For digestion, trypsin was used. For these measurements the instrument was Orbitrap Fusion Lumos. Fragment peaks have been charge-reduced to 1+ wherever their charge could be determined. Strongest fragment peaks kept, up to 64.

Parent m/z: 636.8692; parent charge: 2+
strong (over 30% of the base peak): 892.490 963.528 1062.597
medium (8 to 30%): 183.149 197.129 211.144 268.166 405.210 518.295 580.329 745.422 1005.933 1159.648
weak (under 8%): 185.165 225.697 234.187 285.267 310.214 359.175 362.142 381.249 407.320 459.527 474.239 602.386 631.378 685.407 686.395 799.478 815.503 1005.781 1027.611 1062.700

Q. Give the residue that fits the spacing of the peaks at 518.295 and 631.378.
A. A residue mass of 113.084, that of leucine or isoleucine (L/I), matches the observed gap of 113.083.

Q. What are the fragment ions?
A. {"405.21": "y3", "518.30": "y4", "631.38": "y5", "745.42": "y6", "892.49": "y7", "963.53": "y8", "1062.60": "y9", "1159.65": "y10", "580.33": "y10++", "211.14": "b2", "310.21": "b3", "381.25": "b4", "183.15": "a2", "197.13": "internal PV", "268.17": "internal PVA"}

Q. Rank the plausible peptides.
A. LPVAFNIITER
Estimated probability: 0.99
Next best: none

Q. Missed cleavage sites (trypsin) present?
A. It has none.